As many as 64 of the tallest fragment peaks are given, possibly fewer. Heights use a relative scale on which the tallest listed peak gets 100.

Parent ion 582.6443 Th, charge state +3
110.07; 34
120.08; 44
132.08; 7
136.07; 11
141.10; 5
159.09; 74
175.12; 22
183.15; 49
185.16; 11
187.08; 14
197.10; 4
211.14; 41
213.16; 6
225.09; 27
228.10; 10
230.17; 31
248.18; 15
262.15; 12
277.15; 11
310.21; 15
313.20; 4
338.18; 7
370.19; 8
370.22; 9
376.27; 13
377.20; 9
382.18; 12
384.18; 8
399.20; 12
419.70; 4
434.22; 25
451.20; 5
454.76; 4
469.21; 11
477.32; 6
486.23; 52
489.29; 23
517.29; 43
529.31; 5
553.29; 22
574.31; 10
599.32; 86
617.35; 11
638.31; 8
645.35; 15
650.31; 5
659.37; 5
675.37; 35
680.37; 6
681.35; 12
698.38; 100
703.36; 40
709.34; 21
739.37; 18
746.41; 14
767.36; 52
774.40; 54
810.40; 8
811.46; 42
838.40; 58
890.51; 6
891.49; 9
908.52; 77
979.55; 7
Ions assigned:
* 175.12 = y1 +R
* 262.15 = y2 +S
* 399.20 = y3 +H
* 486.23 = y4 +S
* 599.32 = y5 +L
* 698.38 = y6 +V
* 811.46 = y7 +L
* 908.52 = y8 +P
* 454.76 = y8++
* 979.55 = y9 +A
* 377.20 = b1 +[+229.1629]-M[+15.9949]
* 434.22 = b2 +G
* 767.36 = b4 +FW
* 838.40 = b5 +A
* 382.18 = y3-NH3
* 469.21 = y4-NH3
* 680.37 = y6-H2O
* 890.51 = y8-H2O
* 891.49 = y8-NH3
* 574.31 = y10-H2O++
* 370.22 = b2-CH4SO
* 517.29 = b3-CH4SO
* 703.36 = b4-CH4SO
* 774.40 = b5-CH4SO
* 553.29 = a3
* 739.37 = a4
* 810.40 = a5
* 183.15 = internal PL-CO
* 185.16 = internal LV-CO
* 197.10 = internal SH-CO
* 211.14 = internal PL
* 213.16 = internal LV
* 225.09 = internal SH
* 310.21 = internal PLV
* 338.18 = internal LSH
* 110.07 = H immonium
* 120.08 = F immonium
* 159.09 = W immonium
* 230.17 = cleaved tag
Hits:
- [+229.1629]-M[+15.9949]GFWAPLVLSHSR - 99%
PTMs: a TMT 6/10/11-plex tag on the N-terminus and oxidation on M1 | Formula: C78[13C]4H125N20[15N]O19S | Calculated mass: 1744.9286 Da | Matched intensity: 81% | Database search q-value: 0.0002 | Protein: Charged multivesicular body protein 7 (Chmp7, Q8R1T1) | Location: 53-65 | Residues the ladder does not order: F3-W4

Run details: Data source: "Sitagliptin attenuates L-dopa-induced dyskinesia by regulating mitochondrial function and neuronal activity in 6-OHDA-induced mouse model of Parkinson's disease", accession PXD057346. Source species: Mus musculus. Experimental condition: run type: fraction series; material: striatum; mixed conditions: vehicle + L-dopa and sitagliptin + L-dopa; fraction: fraction 07. The proteins underwent trypsin digestion. Tandem mass spectra were obtained on Orbitrap Exploris 240 by means of HCD fragmentation.